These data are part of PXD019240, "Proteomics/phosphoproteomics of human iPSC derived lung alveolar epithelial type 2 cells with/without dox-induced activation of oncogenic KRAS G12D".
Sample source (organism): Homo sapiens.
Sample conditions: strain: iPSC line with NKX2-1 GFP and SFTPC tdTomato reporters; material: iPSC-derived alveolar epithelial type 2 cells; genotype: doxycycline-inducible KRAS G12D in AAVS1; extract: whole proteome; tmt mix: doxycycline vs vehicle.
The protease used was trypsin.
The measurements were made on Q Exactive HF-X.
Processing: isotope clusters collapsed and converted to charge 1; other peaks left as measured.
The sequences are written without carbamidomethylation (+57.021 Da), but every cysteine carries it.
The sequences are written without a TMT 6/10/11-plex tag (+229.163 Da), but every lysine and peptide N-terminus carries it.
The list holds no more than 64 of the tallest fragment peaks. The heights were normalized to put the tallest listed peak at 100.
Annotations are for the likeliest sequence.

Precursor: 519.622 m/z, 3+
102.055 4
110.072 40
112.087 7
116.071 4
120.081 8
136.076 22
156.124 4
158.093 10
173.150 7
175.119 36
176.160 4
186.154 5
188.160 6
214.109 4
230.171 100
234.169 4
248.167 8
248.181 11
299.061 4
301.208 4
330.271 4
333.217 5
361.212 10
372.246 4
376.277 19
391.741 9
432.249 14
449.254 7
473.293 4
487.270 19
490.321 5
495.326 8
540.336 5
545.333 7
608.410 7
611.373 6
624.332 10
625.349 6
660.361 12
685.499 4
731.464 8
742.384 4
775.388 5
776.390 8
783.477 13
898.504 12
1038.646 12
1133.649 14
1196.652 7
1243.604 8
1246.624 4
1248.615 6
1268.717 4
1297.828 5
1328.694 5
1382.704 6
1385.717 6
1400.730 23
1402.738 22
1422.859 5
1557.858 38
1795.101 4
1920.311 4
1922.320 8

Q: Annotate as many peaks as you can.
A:
- 175.12: y1
- 391.74: y4++
- 449.25: y5++
- 1196.65: y8
- 361.21: b1
- 432.25: b2
- 545.33: b3
- 660.36: b4
- 775.39: b5
- 158.09: y1-NH3
- 333.22: a1
- 112.09: imm R-NH3
- 136.08: imm Y
- 230.17: cleaved tag

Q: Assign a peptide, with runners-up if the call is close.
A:
  MAIDDKYSR (99%)